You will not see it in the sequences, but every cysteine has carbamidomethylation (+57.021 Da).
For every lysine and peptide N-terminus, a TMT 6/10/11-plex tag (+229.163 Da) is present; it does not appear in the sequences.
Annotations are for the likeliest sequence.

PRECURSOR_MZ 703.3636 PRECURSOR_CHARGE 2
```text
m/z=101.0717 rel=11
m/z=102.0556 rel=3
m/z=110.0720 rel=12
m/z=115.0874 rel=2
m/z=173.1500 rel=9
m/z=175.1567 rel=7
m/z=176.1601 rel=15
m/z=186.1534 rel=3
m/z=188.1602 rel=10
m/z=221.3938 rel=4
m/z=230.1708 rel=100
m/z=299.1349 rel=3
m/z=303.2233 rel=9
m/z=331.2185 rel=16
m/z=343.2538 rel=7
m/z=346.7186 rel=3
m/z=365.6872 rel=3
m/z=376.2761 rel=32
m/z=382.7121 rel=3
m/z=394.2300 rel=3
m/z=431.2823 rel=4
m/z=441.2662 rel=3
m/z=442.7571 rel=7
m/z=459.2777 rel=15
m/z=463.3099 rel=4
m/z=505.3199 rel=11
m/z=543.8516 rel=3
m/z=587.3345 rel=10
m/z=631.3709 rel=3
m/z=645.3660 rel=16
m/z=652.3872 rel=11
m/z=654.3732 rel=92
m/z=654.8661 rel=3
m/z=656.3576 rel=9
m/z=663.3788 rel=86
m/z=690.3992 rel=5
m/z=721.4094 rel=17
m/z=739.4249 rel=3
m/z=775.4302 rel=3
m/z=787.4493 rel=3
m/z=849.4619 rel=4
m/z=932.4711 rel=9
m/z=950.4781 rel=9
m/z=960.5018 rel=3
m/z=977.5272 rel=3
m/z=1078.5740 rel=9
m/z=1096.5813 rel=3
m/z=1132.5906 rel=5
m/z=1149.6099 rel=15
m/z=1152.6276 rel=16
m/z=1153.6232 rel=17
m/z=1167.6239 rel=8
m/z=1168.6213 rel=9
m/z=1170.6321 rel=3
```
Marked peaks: immonium Q = 101.0717, immonium E = 102.0556, intact tag = 230.1708, a1 = 303.2233, b1 = 331.2185, y1 = 376.2761, a2 = 431.2823, b2-H2O = 441.2662, b2 = 459.2777, y2 = 505.3199, b3 = 587.3345, y3 = 652.3872, p-H3PO4 2+ = 654.3732, b4-H3PO4 = 656.3576, y4-H3PO4 = 721.4094, y5-H3PO4 = 849.4619, b6-H3PO4 = 932.4711, y6-H3PO4 = 977.5272
Rank 1: TQQS(+79.97)FEK (very strong)
Modified residues: phosphorylation on S4
Formula: C53[13C]8H99N12[15N]2O21P
Calculated mass: 1404.7056 Da
Mass error: +5.0 ppm
Backbone bonds with an ion: 6 of 6
Order taken from the database: none

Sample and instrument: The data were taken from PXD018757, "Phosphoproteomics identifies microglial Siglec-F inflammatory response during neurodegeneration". Sample: Mus musculus. Experimental condition: method: TMT labelled, phosphopeptide enrichment, LC-MS/MS. Protein digestion was performed with trypsin. Precursors were fragmented using HCD.